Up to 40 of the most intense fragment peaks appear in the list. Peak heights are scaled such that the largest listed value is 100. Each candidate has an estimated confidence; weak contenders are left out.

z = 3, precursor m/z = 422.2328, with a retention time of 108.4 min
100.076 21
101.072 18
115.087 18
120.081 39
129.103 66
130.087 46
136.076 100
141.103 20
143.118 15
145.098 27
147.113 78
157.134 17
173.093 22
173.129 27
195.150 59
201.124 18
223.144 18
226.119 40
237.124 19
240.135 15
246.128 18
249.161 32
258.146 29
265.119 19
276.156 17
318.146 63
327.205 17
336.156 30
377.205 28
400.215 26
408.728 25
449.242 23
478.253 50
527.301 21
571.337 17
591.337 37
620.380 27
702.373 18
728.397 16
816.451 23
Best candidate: ATYLPQLTTEK - 99%
Mods: none | Calculated mass: 1263.6711 Da | Share of listed intensity explained: 66% | Cleavages seen: 8 of 10 | Species: Homo sapiens | Measured neutral mass: 1263.677 Da | Order not shown by the fragments: A1-T2, P5-Q6
Annotated peaks:
100.076 21 ?
101.072 18 Q immonium
115.087 18 ?
120.081 39 ?
129.103 66 y1-H2O
130.087 46 y1-NH3
136.076 100 Y immonium
141.103 20 ?
143.118 15 ?
145.098 27 a2
147.113 78 y1
157.134 17 ?
173.093 22 b2
173.129 27 ?
195.150 59 ?
201.124 18 ?
223.144 18 ?
226.119 40 int(PQ)
237.124 19 int(TY-CO)
240.135 15 ?
246.128 18 ?
249.161 32 ?
258.146 29 y2-H2O
265.119 19 int(TY)
276.156 17 y2
318.146 63 b3-H2O
327.205 17 ?
336.156 30 b3
377.205 28 y3
400.215 26 y7-NH3(2+)
408.728 25 y7(2+)
449.242 23 b4
478.253 50 y4
527.301 21 ?
571.337 17 ?
591.337 37 y5
620.380 27 ?
702.373 18 y6-NH3
728.397 16 ?
816.451 23 y7

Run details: Organism of origin: Homo sapiens. Sample details: material: colorectal tissue, microdissected cells (FFPE); clinical group: cancer. The proteins underwent trypsin digestion. Fragment ions were generated by HCD.